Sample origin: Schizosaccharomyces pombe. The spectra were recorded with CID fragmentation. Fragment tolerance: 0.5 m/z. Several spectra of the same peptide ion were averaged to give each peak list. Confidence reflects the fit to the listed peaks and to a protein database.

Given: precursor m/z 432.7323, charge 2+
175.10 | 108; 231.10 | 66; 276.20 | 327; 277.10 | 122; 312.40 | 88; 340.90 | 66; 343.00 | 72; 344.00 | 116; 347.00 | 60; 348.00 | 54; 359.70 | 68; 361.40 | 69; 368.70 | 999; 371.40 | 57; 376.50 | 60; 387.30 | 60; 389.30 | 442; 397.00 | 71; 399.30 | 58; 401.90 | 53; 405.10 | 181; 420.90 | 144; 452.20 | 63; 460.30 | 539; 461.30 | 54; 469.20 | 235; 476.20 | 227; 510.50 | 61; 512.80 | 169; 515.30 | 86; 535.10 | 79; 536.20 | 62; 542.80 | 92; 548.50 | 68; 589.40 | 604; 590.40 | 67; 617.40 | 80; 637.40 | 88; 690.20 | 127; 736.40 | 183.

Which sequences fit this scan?
GAFEAITR, near certain

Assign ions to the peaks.
175.10 -> y1, 276.20 -> y2, 368.70 -> y6²⁺, 387.30 -> b4-H2O, 389.30 -> y3, 405.10 -> b4, 460.30 -> y4, 461.30 -> y4 M+1, 476.20 -> b5, 589.40 -> y5, 590.40 -> y5 M+1, 736.40 -> y6

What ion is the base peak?
Ion y6²⁺ is the peak at m/z 368.70: the last 6 residues (FEAITR), charge 2+.

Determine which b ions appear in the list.
b4 and b5.